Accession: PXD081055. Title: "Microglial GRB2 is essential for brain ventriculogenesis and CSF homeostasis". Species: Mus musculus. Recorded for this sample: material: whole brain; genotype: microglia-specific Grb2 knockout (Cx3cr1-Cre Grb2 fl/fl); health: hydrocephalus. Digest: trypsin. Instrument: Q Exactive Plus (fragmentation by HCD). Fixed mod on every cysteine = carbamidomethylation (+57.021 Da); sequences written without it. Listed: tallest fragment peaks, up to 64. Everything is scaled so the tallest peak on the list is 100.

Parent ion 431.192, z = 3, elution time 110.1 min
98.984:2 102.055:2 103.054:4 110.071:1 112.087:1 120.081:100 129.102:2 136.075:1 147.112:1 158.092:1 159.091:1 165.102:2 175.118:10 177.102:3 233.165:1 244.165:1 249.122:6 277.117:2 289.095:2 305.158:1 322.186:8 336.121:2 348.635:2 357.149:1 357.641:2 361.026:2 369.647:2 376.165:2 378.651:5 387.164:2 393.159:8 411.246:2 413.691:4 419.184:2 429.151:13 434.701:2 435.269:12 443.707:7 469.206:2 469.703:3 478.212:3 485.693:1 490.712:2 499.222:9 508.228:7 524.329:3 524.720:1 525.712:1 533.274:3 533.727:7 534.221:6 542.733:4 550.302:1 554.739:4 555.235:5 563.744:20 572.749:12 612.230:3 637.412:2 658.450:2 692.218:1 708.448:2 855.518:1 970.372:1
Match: KM[+15.9949]AYEYADER, probability 60%
Precursor neutral mass: 1290.554 Da
Ion assignments:
102.055 → Imm-E
112.087 → Imm-R-NH3
136.075 → Imm-Y
158.092 → y1-NH3
175.118 → y1
393.159 → b6-NH3++
419.184 → y3
485.693 → b8-H2O++